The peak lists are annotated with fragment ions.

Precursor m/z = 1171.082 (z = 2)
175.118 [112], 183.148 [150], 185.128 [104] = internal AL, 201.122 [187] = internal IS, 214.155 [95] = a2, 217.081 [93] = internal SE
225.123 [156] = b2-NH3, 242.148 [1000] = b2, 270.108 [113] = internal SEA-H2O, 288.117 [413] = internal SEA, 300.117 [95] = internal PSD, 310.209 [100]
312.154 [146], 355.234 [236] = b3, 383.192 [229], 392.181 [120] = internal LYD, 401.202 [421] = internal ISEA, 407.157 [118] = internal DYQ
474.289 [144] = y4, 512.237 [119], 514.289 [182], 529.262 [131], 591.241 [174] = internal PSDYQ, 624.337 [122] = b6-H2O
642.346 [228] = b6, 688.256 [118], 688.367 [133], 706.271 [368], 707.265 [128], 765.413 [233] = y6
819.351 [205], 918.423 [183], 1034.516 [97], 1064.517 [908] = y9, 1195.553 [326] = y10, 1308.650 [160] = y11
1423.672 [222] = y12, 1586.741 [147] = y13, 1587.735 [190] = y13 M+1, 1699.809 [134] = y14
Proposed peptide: IQISEALYDIMPSDYQDLVK
Assignment confidence: firm
Theoretical neutral mass: 2340.1559 Da
Matched intensity: 72%
From protein: Pyruvate:ferredoxin oxidoreductase, beta subunit (porB, A0A0K2G8G1)
Protein positions: 6-25
Organism: Nitrospira moscoviensis
Order not fixed by the main ion series: I1-Q2, S4-A6, P12-D14, Y15-Q16, D17-K20

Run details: The sample comes from Nitrospira moscoviensis. Experimental condition: run type: fraction series; strain: M-1; genome: NZ_CP011801.1; material: cells; medium: NOB mineral salts medium with nitrite; setting: membrane bioreactor, steady state; extract: soluble protein fraction, high pH reversed-phase fractionated; fraction: high pH fraction 6. Peptides were generated by digestion with trypsin. Mass spectrometer used: Q Exactive.